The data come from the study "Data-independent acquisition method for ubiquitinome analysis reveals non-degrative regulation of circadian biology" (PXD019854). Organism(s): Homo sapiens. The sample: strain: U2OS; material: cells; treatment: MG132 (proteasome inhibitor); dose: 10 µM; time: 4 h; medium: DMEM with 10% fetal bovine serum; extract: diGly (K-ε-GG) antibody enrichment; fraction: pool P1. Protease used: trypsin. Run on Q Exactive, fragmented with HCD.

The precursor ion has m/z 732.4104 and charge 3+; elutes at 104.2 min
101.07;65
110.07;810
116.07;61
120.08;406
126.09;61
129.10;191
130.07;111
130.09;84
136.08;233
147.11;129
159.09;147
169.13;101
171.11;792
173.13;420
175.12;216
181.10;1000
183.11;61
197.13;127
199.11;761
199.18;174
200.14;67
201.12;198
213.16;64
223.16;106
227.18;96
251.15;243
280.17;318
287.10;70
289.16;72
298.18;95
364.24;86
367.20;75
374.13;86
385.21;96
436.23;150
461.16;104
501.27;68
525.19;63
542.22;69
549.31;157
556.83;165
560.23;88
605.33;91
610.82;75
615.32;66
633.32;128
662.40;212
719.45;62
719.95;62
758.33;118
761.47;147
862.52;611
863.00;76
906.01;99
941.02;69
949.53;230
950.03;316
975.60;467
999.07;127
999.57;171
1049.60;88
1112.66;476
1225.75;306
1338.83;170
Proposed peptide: PTVSSGNDVILHLTVLLFNR [99%]
PTMs: none; Matched intensity: 83%; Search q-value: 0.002; From protein: Protein ELYS (AHCTF1, Q8WYP5); Neutral mass: 2194.209 Da; Residues whose order the peaks leave open: S5-D8
Interpreted peaks: 110.07 is Imm-H, 120.08 is Imm-F, 171.11 is a2, 173.13 is int. TV-CO, 175.12 is y1, 181.10 is b2-H2O, 183.11 is int. TV-H2O, 199.11 is b2, 199.18 is int. IL-CO, 201.12 is int. TV, 213.16 is int. VI, 223.16 is int. LH-CO, 227.18 is int. IL, 251.15 is int. LH, 280.17 is b3-H2O, 287.10 is int. GND, 289.16 is y2, 298.18 is b3, 364.24 is int. ILH, 367.20 is b4-H2O, 374.13 is int. SGND, 385.21 is b4, 436.23 is y3, 549.31 is y4, 556.83 is y9++, 610.82 is b12++, 662.40 is y5, 719.45 is y12++, 719.95 is y12++ 13C, 758.33 is b8, 761.47 is y6, 862.52 is y7, 906.01 is y16++, 941.02 is y17-NH3++, 949.53 is y17++, 950.03 is y17++ 13C, 975.60 is y8, 999.07 is y18++, 999.57 is y18++ 13C, 1049.60 is y19++, 1112.66 is y9, 1225.75 is y10, 1338.83 is y11